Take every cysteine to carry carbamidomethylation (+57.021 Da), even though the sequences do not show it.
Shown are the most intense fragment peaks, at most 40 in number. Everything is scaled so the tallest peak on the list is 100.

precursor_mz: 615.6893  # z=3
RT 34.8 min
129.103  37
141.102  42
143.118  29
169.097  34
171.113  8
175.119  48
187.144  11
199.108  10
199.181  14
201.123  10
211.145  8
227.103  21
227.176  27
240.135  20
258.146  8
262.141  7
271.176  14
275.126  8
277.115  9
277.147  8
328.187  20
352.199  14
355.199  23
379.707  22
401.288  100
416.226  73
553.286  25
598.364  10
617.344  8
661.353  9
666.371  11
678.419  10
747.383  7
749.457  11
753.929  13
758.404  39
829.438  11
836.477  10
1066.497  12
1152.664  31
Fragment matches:
m/z 262.141: y2
m/z 661.353: y6
m/z 758.404: y7
m/z 379.707: y7^2
m/z 829.438: y8
m/z 1152.664: y11
m/z 753.929: y14^2
m/z 171.113: b2
m/z 129.103: y1-18
m/z 143.118: a2
m/z 240.135: internal APA
m/z 271.176: internal AAK
m/z 355.199: internal PEK
m/z 678.419: internal PEKPLL
Interpretation: GLPAPEKPLLAPAAKEDK
P(correct): 90%
Also possible: none
PTMs: none; Formula: C84H141N21O25; Calculated monoisotopic mass: 1844.0407 Da; Explained intensity: 33%; Backbone bonds with an ion: 7 of 17; From protein: Small ribosomal subunit protein bS16 (rpsP, A0ABY6ICD4); Protein positions: 85-102; Measured neutral mass: 1844.046 Da; Order taken from the database: G1-L2, P3-A4, P5-K7, P8-L10, A13-E16, D17-K18
Another precursor seems to contribute: TLHHYDEIGLLHPSGR, 3+, precursor 615.65. Ions: y1 175.119, b3 352.199, y4 416.226, y5 553.286, y6 666.371, y8 836.477, b9 1066.497

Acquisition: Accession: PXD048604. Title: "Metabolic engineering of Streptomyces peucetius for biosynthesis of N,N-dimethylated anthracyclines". The sample originates from Streptomyces peucetius subsp. caesius. Proteins were proteolysed with trypsin. Acquisition details: instrument Q Exactive HF, fragmentation HCD.